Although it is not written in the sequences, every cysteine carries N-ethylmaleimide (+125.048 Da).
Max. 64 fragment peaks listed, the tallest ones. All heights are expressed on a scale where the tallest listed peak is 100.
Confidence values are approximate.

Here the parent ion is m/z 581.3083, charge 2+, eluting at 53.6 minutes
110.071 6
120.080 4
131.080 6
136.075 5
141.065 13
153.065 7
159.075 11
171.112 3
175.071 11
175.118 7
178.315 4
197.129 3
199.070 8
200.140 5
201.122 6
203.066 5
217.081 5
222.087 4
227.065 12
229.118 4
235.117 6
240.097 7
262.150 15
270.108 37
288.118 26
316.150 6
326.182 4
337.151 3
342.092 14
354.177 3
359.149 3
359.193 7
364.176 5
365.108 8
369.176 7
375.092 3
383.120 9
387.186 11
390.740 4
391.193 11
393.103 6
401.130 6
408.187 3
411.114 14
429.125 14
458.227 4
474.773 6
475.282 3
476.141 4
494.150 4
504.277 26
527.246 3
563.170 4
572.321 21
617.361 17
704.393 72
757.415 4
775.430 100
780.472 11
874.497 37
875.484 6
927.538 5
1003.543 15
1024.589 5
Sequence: ASEVASILESR
Probability correct: 99%
Chemical formula: C48H84N14O19 | Calculated mass: 1160.6037 Da | Bonds covered: 9 of 10 | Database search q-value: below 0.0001 | Neutral mass: 1160.602 Da | Specificity: one end was not made by the enzyme | Stretches of unproven order: A1-S2
Fragment matches:
- 131.080: a2
- 141.065: b2-H2O
- 159.075: b2
- 171.112: int(VA)
- 175.118: y1
- 199.070: int(SE-H2O)
- 201.122: int(SI)
- 217.081: int(SE)
- 229.118: int(EV)
- 262.150: y2
- 270.108: b3-H2O
- 288.118: b3
- 316.150: int(SEV)
- 359.193: a4
- 369.176: b4-H2O
- 387.186: b4
- 391.193: y3
- 458.227: b5
- 504.277: y4
- 527.246: b6-H2O
- 617.361: y5
- 704.393: y6
- 757.415: y7-H2O
- 775.430: y7
- 874.497: y8
- 1003.543: y9

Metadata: Organisms in this study: Yarrowia lipolytica and Rhodotorula toruloides. Proteins were digested with trypsin. Fragmentation mode: HCD.